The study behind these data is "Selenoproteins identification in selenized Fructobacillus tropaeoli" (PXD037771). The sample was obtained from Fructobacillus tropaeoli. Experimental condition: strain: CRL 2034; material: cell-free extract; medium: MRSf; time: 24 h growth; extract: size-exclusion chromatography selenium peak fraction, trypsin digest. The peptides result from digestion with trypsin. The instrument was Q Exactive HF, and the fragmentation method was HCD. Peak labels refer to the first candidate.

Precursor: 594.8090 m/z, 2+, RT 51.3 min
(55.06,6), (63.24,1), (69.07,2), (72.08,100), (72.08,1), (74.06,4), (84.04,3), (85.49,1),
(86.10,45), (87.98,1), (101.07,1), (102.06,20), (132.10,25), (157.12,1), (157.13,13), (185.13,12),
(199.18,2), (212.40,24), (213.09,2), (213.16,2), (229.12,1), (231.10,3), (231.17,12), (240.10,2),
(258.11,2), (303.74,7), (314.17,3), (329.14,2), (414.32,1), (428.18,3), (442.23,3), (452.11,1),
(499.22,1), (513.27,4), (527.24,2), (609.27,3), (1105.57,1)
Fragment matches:
72.08 → imm(V)
74.06 → imm(T)
84.04 → imm(E-H2O)
86.10 → imm(L/I)
101.07 → imm(Q)
102.06 → imm(E)
132.10 → y1
157.13 → a2
185.13 → b2
213.09 → int(TE-H2O)
213.16 → y2-H2O
231.10 → int(TE)
231.17 → y2
240.10 → int(EQ-H2O)
258.11 → int(EQ)
314.17 → b3
329.14 → int(EQA)
442.23 → b4
513.27 → b5
Proposed sequence: AIEQAGGTTEVI - 99%
Elemental formula: C50H85N13O20; Precursor mass error: +0.1 ppm; Share of listed intensity explained: 81%; Bond coverage: 6 of 11; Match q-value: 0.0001; Source protein: Large ribosomal subunit protein uL15 (rplO, A0ABM9MYD0); Species: Fructobacillus tropaeoli